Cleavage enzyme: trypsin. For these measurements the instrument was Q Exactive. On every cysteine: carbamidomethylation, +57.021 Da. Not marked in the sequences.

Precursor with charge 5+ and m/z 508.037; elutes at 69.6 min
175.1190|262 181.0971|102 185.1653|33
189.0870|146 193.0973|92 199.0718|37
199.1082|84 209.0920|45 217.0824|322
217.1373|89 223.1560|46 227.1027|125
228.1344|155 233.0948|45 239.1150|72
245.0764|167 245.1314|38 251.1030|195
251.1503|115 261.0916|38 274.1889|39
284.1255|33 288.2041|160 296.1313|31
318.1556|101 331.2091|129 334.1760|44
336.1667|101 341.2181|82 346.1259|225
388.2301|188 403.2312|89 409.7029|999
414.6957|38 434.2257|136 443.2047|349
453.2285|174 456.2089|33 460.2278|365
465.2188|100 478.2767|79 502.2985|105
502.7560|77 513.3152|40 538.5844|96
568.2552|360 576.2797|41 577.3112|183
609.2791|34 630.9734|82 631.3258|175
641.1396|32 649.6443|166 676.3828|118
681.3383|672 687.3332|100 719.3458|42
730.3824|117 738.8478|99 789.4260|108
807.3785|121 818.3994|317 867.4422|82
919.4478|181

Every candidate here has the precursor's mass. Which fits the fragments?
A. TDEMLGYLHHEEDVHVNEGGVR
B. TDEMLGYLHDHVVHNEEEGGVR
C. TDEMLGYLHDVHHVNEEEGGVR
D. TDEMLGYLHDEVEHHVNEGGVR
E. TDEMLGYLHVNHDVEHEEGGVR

D - TDEMLGYLHDEVEHHVNEGGVR.

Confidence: near certain
Fragment annotation: 175.1190 y(1) +R; 274.1889 y(2) +V; 331.2091 y(3) +G; 388.2301 y(4) +G; 631.3258 y(6) +NE; 730.3824 y(7) +V; 867.4422 y(8) +H; 434.2257 y(8)^2; 502.7560 y(9)^2 +H; 681.3383 y(12)^2 +EVE; 738.8478 y(13)^2 +D; 807.3785 y(14)^2 +H; 538.5844 y(14)^3; 576.2797 y(15)^3 +L; 649.6443 y(17)^3 +GY; 687.3332 y(18)^3 +L; 217.0824 b(2) +TD; 346.1259 b(3) +E; 199.0718 b(2)-H2O; 189.0870 a(2); 334.1760 int. LGY; 465.2188 int. MLGY